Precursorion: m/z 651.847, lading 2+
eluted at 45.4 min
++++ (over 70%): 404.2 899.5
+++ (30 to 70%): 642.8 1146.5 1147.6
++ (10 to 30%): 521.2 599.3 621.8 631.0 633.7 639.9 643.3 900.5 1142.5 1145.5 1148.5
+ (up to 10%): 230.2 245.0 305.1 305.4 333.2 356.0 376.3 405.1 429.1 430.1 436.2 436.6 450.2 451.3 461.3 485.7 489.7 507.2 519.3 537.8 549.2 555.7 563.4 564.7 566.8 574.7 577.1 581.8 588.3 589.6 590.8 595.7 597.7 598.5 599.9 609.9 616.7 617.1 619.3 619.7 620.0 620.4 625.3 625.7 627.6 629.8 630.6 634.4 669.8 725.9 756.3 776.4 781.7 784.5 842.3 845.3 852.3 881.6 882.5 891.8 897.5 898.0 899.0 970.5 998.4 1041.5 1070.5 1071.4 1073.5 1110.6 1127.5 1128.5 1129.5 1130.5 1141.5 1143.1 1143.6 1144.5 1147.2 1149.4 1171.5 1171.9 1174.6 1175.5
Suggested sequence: (+304.21)-VGWHDAASR - confident, 99%
Modifications: a TMTpro tag on the N-terminus
Elemental formula: C51[13C]7H88N16[15N]2O16
Monoisotopic mass: 1301.6801 Da
Share of listed intensity explained: 37%
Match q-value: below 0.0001
Protein match: Isovaleryl-CoA dehydrogenase (KY5_2919, A0A291Q8X0)
Position in protein: 300-308
Protein's organism: Streptomyces formicae
Precursor neutral mass: 1301.679 Da
Annotation: 899.5 (y8+ or b5+) | 404.2 (y4+ or b1+) | 642.8 (precursor-H2O++) | 521.2 (b7++) | 485.7 (b6++) | 1128.5 (b8+) | 376.3 (a1+) | 619.3 (a3+) | 1129.5 (b8+ M+1) | 784.5 (b4+) | 519.3 (y5+) | 1041.5 (b7+) | 461.3 (b2+) | 842.3 (y7+) | 1110.6 (b8-H2O+)

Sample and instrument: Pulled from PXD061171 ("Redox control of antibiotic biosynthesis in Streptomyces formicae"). Species of origin: Streptomyces formicae. Experimental condition: material: whole-cell biomass; medium: SFM agar; time: 5 days growth. Peptides were generated by digestion with trypsin. For these measurements the instrument was Orbitrap Eclipse and fragmentation was done by CID. Fragment masses are of low resolution, good to about 0.5 m/z.